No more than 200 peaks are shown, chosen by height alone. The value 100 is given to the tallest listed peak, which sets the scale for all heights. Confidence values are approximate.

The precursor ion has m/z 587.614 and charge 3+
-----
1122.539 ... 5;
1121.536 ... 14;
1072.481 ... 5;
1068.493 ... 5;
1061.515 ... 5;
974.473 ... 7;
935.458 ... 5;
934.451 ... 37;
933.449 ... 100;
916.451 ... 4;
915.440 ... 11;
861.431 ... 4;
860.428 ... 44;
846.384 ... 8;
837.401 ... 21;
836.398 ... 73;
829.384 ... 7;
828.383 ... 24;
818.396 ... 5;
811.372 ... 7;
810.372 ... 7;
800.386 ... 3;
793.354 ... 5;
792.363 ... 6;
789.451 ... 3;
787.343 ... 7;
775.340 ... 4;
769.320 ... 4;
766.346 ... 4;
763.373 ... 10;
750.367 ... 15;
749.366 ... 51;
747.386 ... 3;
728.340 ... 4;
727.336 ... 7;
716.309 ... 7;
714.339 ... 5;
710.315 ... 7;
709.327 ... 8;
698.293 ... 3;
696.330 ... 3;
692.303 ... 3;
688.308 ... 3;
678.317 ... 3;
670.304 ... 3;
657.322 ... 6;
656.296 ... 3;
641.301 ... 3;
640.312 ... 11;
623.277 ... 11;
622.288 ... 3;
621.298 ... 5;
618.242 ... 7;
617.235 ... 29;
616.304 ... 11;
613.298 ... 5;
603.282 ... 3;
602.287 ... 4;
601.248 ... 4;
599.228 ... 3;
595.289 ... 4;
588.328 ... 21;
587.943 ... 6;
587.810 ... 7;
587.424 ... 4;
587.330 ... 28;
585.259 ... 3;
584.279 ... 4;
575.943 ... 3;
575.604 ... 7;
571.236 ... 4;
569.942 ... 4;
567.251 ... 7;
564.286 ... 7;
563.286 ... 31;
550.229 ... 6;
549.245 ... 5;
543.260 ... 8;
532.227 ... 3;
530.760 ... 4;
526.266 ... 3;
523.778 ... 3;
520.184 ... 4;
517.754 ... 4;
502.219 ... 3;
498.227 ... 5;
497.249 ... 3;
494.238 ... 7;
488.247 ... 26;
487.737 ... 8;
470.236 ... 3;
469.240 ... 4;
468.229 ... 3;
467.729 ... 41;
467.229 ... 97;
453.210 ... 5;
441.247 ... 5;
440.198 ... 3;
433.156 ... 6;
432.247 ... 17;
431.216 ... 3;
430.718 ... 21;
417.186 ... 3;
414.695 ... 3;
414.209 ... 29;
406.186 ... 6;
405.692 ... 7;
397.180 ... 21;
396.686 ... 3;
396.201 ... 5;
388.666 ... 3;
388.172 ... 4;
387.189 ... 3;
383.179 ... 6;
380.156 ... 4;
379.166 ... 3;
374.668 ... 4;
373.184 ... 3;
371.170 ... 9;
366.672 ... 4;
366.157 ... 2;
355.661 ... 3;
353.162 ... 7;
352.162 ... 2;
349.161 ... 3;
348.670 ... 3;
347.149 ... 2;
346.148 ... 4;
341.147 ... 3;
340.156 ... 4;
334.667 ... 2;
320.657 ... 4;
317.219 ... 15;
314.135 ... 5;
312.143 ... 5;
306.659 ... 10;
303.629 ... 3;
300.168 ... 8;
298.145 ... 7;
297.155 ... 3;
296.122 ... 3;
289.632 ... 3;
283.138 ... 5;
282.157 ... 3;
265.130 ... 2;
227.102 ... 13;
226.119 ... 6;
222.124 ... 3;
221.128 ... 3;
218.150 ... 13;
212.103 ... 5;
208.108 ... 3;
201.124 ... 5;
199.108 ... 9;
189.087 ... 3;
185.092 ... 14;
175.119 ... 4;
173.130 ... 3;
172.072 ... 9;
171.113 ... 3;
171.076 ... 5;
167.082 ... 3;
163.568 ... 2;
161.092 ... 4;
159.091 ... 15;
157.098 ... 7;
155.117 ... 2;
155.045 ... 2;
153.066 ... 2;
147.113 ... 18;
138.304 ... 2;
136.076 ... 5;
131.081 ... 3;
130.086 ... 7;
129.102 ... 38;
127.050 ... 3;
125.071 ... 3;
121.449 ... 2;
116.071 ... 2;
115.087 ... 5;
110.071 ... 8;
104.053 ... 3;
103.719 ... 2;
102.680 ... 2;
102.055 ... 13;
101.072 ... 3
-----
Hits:
* GNKNPESTPSWMDVAK (prob. 99%)
PTMs: none
Formula: C75H117N21O26S
Share of listed intensity explained: 63%
Backbone bonds with an ion: 13 of 15
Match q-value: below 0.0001
From protein: Polymer-forming cytoskeletal protein (Amuc_1454, B2UL03)
Location: 13-28
Taxon: Akkermansia muciniphila
Precursor neutral mass: 1759.820 Da
Residues whose order the peaks leave open: G1-N2, P5-E6
Marked peaks: 102.055 = Imm-E, 104.053 = Imm-M, 129.102 = y_1-H2O, 130.086 = y_1-NH3, 147.113 = y_1, 155.045 = b_2-NH3, 157.098 = internal PS-CO, 159.091 = Imm-W, 161.092 = internal ST-CO, 167.082 = internal PS-H2O, 171.076 = internal ST-H2O, 171.113 = internal VA, 172.072 = b_2, 185.092 = internal PS, 189.087 = internal ST, 199.108 = internal TP, 201.124 = y_2-NH3, 212.103 = internal NP, 218.150 = y_2, 227.102 = internal PE, 282.157 = b_3-H2O, 283.138 = b_3-NH3, 296.122 = internal PES-H2O, 300.168 = b_3, 312.143 = b_6-NH3 2+, 314.135 = internal PES, 317.219 = y_3, 320.657 = b_6 2+, 341.147 = internal NPE, 353.162 = internal PSW-H2O, 355.661 = b_7-NH3 2+, 366.672 = y_6-NH3 2+, 371.170 = internal PSW, 396.201 = b_4-H2O, 397.180 = b_4-NH3, 405.692 = b_8-H2O 2+, 406.186 = b_8-NH3 2+, 414.209 = b_4, 414.695 = b_8 2+, 432.247 = y_4, 433.156 = internal WMD, 467.229 = y_8 2+, 467.729 = y_8 2+ 13C, 468.229 = y_8 2+ 13C2, 469.240 = internal KNPE, 494.238 = b_5-NH3, 498.227 = b_10-NH3 2+, 517.754 = y_9 2+, 520.184 = internal SWMD, 532.227 = internal WMDV, 563.286 = y_5, 564.286 = y_5 13C, 622.288 = b_6-H2O, 623.277 = b_6-NH3, 640.312 = b_6, 656.296 = b_12-H2O 2+, 709.327 = b_7-H2O, 710.315 = b_7-NH3, 716.309 = internal PSWMDV, 727.336 = b_7, 728.340 = b_7 13C, 749.366 = y_6, 750.367 = y_6 13C, 800.386 = a_8, 810.372 = b_8-H2O, 811.372 = b_8-H2O 13C, 818.396 = y_7-H2O, 828.383 = b_8, 829.384 = b_8 13C, 836.398 = y_7, 837.401 = y_7 13C, 915.440 = y_8-H2O, 916.451 = y_8-H2O 13C, 933.449 = y_8, 934.451 = y_8 13C, 935.458 = y_8 13C2, 1121.536 = y_10, 1122.539 = y_10 13C

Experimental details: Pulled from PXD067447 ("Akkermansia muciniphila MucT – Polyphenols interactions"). Sampled organism(s): Akkermansia muciniphila ATCC BAA-835. Recorded for this sample: strain: MucT (ATCC BAA-835); material: cells; medium: basal medium; treatment: vehicle control; time: 21 h. The enzyme used for digestion was trypsin. Instrument and fragmentation method: Orbitrap Exploris 480, HCD.